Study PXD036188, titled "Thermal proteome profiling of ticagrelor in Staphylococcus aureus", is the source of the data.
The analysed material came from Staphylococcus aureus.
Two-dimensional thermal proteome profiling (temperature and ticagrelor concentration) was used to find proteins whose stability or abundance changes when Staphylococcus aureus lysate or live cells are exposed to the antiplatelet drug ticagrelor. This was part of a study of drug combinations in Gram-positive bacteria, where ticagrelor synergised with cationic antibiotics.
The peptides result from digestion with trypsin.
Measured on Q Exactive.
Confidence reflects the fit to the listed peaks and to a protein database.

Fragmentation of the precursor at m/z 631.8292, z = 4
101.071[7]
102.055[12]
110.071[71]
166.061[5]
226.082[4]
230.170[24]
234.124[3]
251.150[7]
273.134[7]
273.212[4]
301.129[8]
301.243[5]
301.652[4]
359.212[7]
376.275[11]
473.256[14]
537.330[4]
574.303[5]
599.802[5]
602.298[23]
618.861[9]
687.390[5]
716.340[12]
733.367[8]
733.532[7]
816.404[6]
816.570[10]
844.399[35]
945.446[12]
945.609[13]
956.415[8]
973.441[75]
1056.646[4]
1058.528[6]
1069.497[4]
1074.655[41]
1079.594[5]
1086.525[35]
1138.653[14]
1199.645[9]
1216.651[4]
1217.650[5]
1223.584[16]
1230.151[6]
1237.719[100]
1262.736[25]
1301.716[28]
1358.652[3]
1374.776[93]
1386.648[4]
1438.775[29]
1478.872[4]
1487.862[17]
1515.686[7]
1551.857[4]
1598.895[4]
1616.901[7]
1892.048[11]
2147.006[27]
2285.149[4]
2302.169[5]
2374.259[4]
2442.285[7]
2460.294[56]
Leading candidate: [TMT6plex]-ENENQEIHYEEM[Oxidation]K[TMT6plex]K[TMT6plex] (prob. 99%)
Mods: a TMT 6/10/11-plex tag on the N-terminus, oxidation on M12, a TMT 6/10/11-plex tag on K13 and a TMT 6/10/11-plex tag on K14; Calculated mass: 2523.2884 Da; Mass error: -0.3 ppm; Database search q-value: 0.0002; Neutral mass: 2523.288 Da
Fragment annotation: 376.275: y1; 733.532: y2; 1138.653: y5; 1301.716: y6; 1438.775: y7; 1551.857: y8; 359.212: b1; 473.256: b2; 602.298: b3; 716.340: b4; 844.399: b5; 973.441: b6; 1086.525: b7; 1223.584: b8; 1386.648: b9; 1515.686: b10; 816.570: y3-CH4SO; 945.609: y4-CH4SO; 1074.655: y5-CH4SO; 1237.719: y6-CH4SO; 1374.776: y7-CH4SO; 1487.862: y8-CH4SO; 1616.901: y9-CH4SO; 956.415: b6-NH3; 1069.497: b7-NH3; 574.303: a3; 816.404: a5; 945.446: a6; 1058.528: a7; 1358.652: a9; 251.150: internal-IH; 273.134: internal-HY-CO; 301.129: internal-HY; 101.071: immonium Q; 102.055: immonium E; 110.071: immonium H; 230.170: tag ion